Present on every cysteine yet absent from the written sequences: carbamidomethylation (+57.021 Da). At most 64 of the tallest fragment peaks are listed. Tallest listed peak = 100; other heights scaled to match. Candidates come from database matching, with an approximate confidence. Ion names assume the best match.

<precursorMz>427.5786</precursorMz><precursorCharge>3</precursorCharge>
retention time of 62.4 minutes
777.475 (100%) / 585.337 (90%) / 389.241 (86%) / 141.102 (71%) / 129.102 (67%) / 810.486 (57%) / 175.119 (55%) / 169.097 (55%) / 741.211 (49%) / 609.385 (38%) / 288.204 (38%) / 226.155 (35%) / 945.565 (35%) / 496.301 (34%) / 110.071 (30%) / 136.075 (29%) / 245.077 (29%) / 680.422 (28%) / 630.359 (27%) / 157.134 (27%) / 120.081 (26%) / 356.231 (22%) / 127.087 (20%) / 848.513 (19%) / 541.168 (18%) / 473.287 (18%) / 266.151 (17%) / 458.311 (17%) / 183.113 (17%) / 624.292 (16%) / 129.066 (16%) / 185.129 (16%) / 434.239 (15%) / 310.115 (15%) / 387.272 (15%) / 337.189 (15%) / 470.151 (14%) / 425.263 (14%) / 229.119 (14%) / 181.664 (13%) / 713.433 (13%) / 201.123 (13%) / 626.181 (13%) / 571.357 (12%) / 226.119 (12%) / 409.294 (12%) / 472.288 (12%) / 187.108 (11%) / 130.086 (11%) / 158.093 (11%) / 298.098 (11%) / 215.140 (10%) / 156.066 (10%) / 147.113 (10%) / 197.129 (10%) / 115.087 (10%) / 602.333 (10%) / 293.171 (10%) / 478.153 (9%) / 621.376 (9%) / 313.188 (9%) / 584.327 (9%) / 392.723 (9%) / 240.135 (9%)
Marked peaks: 175.119 = y1; 288.204 = y2; 585.337 = y5; 293.171 = y5(2+); 713.433 = y6; 810.486 = y7; 584.327 = y10(2+); 229.119 = b2; 158.093 = y1-NH3; 201.123 = a2
Ranked matches:
1. LDELPKPAEIR	very high
Share of listed intensity explained: 20% | Bonds covered: 7 of 10 | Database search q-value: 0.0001 | Protein: ATP-dependent Clp protease ATP-binding subunit ClpX (clpX, P9WPB9) | Location: 58-68 | Species: Mycobacterium tuberculosis | Precursor neutral mass: 1279.714 Da

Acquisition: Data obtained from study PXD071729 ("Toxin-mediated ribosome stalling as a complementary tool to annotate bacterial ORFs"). The sample is from Mycobacterium tuberculosis H37Rv. Digest: trypsin. These spectra were measured on Orbitrap Eclipse.